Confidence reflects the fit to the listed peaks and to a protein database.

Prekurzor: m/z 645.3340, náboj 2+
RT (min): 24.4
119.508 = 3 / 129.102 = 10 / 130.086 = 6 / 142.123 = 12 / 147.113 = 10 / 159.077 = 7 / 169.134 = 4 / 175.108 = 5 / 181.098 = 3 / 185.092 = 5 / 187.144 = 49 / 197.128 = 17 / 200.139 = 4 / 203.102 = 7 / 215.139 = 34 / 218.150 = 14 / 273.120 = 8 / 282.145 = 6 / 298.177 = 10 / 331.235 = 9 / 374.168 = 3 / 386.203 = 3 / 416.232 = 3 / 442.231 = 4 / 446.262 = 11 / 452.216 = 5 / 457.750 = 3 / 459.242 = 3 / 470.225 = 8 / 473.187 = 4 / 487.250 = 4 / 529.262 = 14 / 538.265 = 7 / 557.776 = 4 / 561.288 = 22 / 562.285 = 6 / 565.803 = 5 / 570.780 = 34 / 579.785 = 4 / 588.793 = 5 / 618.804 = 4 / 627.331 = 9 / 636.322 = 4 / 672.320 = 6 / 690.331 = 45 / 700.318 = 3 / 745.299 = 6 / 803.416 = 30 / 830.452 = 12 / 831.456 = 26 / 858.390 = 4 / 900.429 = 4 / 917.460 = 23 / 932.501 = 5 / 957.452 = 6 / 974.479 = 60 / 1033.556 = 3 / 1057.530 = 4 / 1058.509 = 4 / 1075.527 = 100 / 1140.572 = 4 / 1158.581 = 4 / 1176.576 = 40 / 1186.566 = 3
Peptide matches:
- ITTGNLEDDIAK [0.99]
Elemental formula: C54H92N14O22; Calculated monoisotopic mass: 1288.6511 Da; Mass error: +1.8 ppm; Share of listed intensity explained: 77%; Backbone bonds with an ion: 11 of 11; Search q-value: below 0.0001; From protein: 3-hydroxyacyl-CoA dehydrogenase NAD-binding protein (Celly_2545, F0RIL8); Location: 86-97; Order not fixed by the main ion series: none
Matched peaks: 129.102 [y1-H2O] | 130.086 [y1-NH3] | 147.113 [y1] | 159.077 [internal TG] | 175.108 [internal TT-CO] | 185.092 [internal TT-H2O] | 187.144 [a2] | 197.128 [b2-H2O] | 200.139 [y2-H2O] | 203.102 [internal TT] | 215.139 [b2] | 218.150 [y2] | 273.120 [internal TGN] | 298.177 [b3-H2O] | 331.235 [y3] | 374.168 [internal TTGN] | 386.203 [internal TGNL] | 446.262 [y4] | 470.225 [b5-NH3] | 473.187 [internal LEDD] | 487.250 [b5] | 529.262 [y10-H2O^2+] | 538.265 [y10^2+] | 561.288 [y5] | 579.785 [y11-H2O^2+] | 588.793 [y11^2+] | 636.322 [precursor-H2O^2+] | 672.320 [y6-H2O] | 690.331 [y6] | 803.416 [y7] | 900.429 [y8-NH3] | 917.460 [y8] | 957.452 [y9-NH3] | 974.479 [y9] | 1058.509 [y10-NH3] | 1075.527 [y10] | 1176.576 [y11]

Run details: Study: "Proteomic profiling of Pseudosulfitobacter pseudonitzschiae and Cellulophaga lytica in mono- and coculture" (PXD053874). Species listed for the study: Cellulophaga lytica and Pseudosulfitobacter pseudonitzschiae. Recorded for this sample: material: cells from agar colonies; medium: RMAR agar (1.2% agar). Proteolysis: trypsin. Spectra were acquired by HCD fragmentation; the instrument was Orbitrap Exploris 480.